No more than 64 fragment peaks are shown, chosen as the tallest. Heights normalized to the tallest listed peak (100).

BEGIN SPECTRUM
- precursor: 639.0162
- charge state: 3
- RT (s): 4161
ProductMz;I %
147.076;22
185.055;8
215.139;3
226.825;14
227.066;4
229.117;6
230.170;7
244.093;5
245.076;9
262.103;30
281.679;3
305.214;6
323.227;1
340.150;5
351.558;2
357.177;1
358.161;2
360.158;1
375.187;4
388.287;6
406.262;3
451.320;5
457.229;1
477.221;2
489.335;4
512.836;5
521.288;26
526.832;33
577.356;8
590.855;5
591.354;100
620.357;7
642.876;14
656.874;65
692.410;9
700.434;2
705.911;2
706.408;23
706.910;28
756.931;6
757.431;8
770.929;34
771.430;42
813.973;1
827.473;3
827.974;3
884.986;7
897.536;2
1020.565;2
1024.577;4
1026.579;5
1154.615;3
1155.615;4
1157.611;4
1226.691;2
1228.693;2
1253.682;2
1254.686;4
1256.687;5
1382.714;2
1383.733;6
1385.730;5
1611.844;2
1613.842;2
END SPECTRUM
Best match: [TMTpro]-TDVK[TMTpro]EMVELDQ (99%)
PTMs: a TMTpro tag on the N-terminus and a TMTpro tag on K4; Monoisotopic mass: 1914.0265 Da; Share of listed intensity explained: 72%; Cleavages seen: 10 of 10; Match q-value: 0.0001; Observed mass: 1914.027 Da; Residues whose order the peaks leave open: none
Fragment assignments: y1 (147.08), y2 (262.10), y3 (375.19), b1 (406.26), b2 (521.29), b3 (620.36), b4++ (526.83), b5++ (591.35), b6++ (656.87), b7++ (706.41), b8++ (770.93), b9++ (827.47), b10++ (884.99), y2-H2O (244.09), y2-NH3 (245.08), y3-H2O (357.18), y3-NH3 (358.16), internal-VE (229.12), internal-EMV (360.16), internal-VELD (457.23), tag ion (305.21), b7++ 13C (706.91), b8++ 13C (771.43), b9++ 13C (827.97)

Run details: The proteins had been digested by trypsin. MS/MS acquired on Orbitrap Fusion Lumos.